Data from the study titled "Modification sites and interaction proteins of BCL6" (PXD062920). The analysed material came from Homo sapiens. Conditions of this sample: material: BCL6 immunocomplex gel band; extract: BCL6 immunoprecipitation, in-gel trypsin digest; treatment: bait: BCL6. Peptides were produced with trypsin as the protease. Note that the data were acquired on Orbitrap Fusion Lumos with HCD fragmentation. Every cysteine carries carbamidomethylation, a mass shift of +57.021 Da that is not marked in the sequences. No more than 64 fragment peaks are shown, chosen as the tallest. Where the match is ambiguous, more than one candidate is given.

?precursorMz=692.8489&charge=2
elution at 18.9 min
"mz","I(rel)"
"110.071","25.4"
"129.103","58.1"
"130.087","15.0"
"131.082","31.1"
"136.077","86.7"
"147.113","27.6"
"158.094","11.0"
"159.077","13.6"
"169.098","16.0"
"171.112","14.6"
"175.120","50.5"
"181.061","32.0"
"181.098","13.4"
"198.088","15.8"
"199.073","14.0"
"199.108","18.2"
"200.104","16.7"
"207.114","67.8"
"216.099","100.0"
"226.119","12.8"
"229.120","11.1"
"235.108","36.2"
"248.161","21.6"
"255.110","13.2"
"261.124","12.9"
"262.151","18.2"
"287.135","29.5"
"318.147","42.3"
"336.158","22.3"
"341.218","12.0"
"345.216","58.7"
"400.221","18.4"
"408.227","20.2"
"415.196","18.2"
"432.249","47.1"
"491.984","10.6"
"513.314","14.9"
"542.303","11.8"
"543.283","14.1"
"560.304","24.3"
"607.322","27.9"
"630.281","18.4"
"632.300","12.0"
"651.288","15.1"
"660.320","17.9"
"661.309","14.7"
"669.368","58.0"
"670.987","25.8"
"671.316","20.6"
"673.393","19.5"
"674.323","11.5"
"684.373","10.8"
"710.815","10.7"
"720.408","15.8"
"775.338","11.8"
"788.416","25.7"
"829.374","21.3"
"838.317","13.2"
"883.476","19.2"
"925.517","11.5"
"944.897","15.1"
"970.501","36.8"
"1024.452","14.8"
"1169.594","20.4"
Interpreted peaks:
* 129.103 = y1-H2O
* 130.087 = y1-NH3
* 136.077 = immonium Y
* 147.113 = y1
* 198.088 = b2-H2O
* 199.073 = b2-NH3
* 216.099 = b2
* 287.135 = b3
* 408.227 = y3
* 415.196 = b4
* 607.322 = y5
* 720.408 = y6
* 883.476 = y7
* 970.501 = y8
* 1169.594 = y10
Peptide call: SQAQSYIAQNFK (confident)
Mods: none; Molecular formula: C61H93N17O20; Monoisotopic mass: 1383.6783 Da; Backbone bonds with an ion: 8 of 11; From protein: Kelch repeat and BTB domain-containing protein 6 (KBTBD6, Q86V97); Protein positions: 190-201; Precursor neutral mass: 1383.683 Da; Residues whose order the peaks leave open: S1-Q2, A8-Q9, N10-F11